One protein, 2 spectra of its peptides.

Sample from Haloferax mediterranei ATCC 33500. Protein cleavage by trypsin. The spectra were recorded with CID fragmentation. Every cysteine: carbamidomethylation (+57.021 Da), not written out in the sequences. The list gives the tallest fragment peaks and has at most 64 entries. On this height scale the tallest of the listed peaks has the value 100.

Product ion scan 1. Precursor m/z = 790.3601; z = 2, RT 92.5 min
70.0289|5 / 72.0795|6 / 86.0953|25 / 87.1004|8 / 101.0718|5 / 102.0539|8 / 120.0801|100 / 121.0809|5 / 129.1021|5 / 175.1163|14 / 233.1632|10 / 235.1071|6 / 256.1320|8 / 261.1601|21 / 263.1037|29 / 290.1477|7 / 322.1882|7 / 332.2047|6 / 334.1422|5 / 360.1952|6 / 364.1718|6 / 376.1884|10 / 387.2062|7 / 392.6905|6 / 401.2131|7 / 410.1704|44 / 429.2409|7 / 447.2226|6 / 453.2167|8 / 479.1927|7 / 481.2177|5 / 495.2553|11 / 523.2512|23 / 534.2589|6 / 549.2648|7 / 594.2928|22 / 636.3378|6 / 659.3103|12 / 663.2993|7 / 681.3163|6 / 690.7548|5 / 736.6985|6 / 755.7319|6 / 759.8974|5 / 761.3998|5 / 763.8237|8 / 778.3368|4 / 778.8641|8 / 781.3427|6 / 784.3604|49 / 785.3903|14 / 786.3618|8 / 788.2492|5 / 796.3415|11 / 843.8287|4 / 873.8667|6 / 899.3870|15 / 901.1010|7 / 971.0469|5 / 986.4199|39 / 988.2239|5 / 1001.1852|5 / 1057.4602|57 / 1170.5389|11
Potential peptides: {"FDFLASDPFSYDR": "near certain, 99%"}
Fragment ions:
70.0289|5 = ? / 72.0795|6 = ? / 86.0953|25 = immonium L/I / 87.1004|8 = ? / 101.0718|5 = ? / 102.0539|8 = ? / 120.0801|100 = immonium F / 121.0809|5 = ? / 129.1021|5 = ? / 175.1163|14 = y(1) / 233.1632|10 = int(FL-CO) / 235.1071|6 = a(2) / 256.1320|8 = ? / 261.1601|21 = int(FL) / 263.1037|29 = b(2) / 290.1477|7 = y(2) / 322.1882|7 = ? / 332.2047|6 = ? / 334.1422|5 = ? / 360.1952|6 = ? / 364.1718|6 = ? / 376.1884|10 = int(DFL) / 387.2062|7 = ? / 392.6905|6 = y(6)++ / 401.2131|7 = ? / 410.1704|44 = b(3) / 429.2409|7 = ? / 447.2226|6 = int(DFLA) / 453.2167|8 = y(3) / 479.1927|7 = ? / 481.2177|5 = ? / 495.2553|11 = ? / 523.2512|23 = b(4) / 534.2589|6 = ? / 549.2648|7 = ? / 594.2928|22 = b(5) / 636.3378|6 = ? / 659.3103|12 = y(11)++ / 663.2993|7 = ? / 681.3163|6 = b(6) / 690.7548|5 = ? / 736.6985|6 = ? / 755.7319|6 = ? / 759.8974|5 = ? / 761.3998|5 = ? / 763.8237|8 = ? / 778.3368|4 = b(7)-H2O / 778.8641|8 = ? / 781.3427|6 = parent-H2O++ / 784.3604|49 = y(6) / 785.3903|14 = ? / 786.3618|8 = ? / 788.2492|5 = ? / 796.3415|11 = b(7) / 843.8287|4 = ? / 873.8667|6 = ? / 899.3870|15 = y(7) / 901.1010|7 = ? / 971.0469|5 = ? / 986.4199|39 = y(8) / 988.2239|5 = ? / 1001.1852|5 = ? / 1057.4602|57 = y(9) / 1170.5389|11 = y(10)

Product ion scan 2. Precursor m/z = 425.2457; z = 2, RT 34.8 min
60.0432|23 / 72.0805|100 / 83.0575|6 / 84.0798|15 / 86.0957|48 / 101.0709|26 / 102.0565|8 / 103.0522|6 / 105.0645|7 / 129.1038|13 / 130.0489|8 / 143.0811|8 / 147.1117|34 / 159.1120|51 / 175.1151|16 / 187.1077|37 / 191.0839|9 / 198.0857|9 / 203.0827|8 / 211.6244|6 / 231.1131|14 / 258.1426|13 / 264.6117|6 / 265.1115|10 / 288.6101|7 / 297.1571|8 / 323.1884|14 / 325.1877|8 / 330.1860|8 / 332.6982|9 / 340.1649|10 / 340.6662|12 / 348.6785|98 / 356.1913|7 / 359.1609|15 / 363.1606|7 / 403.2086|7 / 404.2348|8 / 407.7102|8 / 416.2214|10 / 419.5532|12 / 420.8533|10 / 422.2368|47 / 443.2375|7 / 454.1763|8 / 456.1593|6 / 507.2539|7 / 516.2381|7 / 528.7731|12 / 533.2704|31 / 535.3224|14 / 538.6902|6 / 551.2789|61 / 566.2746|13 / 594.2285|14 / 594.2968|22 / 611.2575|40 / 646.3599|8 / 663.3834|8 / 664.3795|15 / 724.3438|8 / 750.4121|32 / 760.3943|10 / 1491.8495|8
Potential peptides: {"VSQIGAFK": "near certain, 99%"}
Fragment ions:
60.0432|23 = immonium S / 72.0805|100 = immonium V / 83.0575|6 = ? / 84.0798|15 = immonium K-NH3 / 86.0957|48 = immonium L/I / 101.0709|26 = immonium Q / 102.0565|8 = ? / 103.0522|6 = ? / 105.0645|7 = ? / 129.1038|13 = ? / 130.0489|8 = ? / 143.0811|8 = ? / 147.1117|34 = y(1) / 159.1120|51 = a(2) / 175.1151|16 = ? / 187.1077|37 = b(2) / 191.0839|9 = ? / 198.0857|9 = ? / 203.0827|8 = ? / 211.6244|6 = y(4)++ / 231.1131|14 = ? / 258.1426|13 = ? / 264.6117|6 = ? / 265.1115|10 = ? / 288.6101|7 = ? / 297.1571|8 = b(3)-H2O / 323.1884|14 = ? / 325.1877|8 = ? / 330.1860|8 = ? / 332.6982|9 = ? / 340.1649|10 = ? / 340.6662|12 = ? / 348.6785|98 = ? / 356.1913|7 = ? / 359.1609|15 = ? / 363.1606|7 = ? / 403.2086|7 = ? / 404.2348|8 = ? / 407.7102|8 = ? / 416.2214|10 = ? / 419.5532|12 = ? / 420.8533|10 = ? / 422.2368|47 = y(4) / 443.2375|7 = ? / 454.1763|8 = ? / 456.1593|6 = ? / 507.2539|7 = ? / 516.2381|7 = ? / 528.7731|12 = ? / 533.2704|31 = ? / 535.3224|14 = y(5) / 538.6902|6 = ? / 551.2789|61 = ? / 566.2746|13 = ? / 594.2285|14 = ? / 594.2968|22 = ? / 611.2575|40 = ? / 646.3599|8 = y(6)-NH3 / 663.3834|8 = y(6) / 664.3795|15 = ? / 724.3438|8 = ? / 750.4121|32 = y(7) / 760.3943|10 = ? / 1491.8495|8 = ?

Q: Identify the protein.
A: DUF4352 domain-containing protein (HFX_0588, I3R253).

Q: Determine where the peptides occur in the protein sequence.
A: VSQIGAFK (88-95), FDFLASDPFSYDR (180-192).

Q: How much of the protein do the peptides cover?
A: The peptides cover 21 of the 344 residues, i.e. 6%.